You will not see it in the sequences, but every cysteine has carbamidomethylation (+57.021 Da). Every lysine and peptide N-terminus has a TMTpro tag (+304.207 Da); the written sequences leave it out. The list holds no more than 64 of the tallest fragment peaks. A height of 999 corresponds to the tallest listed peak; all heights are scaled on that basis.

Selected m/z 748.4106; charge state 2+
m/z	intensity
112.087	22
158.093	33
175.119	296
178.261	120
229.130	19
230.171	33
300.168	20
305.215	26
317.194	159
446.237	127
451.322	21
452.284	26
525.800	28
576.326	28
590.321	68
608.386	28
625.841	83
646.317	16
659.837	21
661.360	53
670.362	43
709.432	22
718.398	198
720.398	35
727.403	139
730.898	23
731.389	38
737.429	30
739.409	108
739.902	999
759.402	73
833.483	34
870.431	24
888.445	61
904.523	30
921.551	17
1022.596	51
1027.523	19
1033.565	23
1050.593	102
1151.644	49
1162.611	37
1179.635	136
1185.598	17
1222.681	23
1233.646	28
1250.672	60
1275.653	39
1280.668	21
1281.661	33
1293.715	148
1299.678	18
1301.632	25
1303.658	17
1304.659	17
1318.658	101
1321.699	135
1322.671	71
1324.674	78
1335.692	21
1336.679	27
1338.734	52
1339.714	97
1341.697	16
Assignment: FRELAEEAAR
Match probability: 0.90
Theoretical neutral mass: 1494.8115 Da
Precursor mass error: -3.3 ppm
Matched intensity: 71%
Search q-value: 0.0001
Source protein: Plectin (Plec, Q9QXS1)
Precursor neutral mass: 1494.807 Da
Residues whose order the peaks leave open: none
Marked peaks: precursor-17^2 = 739.902; y1 = 175.119; y3 = 317.194; a9 = 1293.715; b7 = 1179.635; b9 = 1321.699; y4 = 446.237; precursor-18^2 = 739.409; b6 = 1050.593; b8^2 = 625.841; y7 = 759.402; b7^2 = 590.321; y8 = 888.445; b8 = 1250.672; b9^2 = 661.360; a6 = 1022.596; a7 = 1151.644; b7-17 = 1162.611; b3-17 = 720.398; b4-17 = 833.483; y1-17 = 158.093; b5-17 = 904.523; b3 = 737.429; b2 = 608.386; b8-17 = 1233.646; b6^2 = 525.800; b1 = 452.284; whole tag = 305.215; y8-18 = 870.431; a8 = 1222.681; b6-17 = 1033.565; a3 = 709.432; imm(R-17) = 112.087; y3-17 = 300.168; y2-17 = 229.130; y9-17 = 1027.523; b5 = 921.551; y6 = 646.317

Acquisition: The sample is from Mus musculus. Sample details: material: heart. Cleaved with trypsin. Acquired on Orbitrap Fusion Lumos with HCD.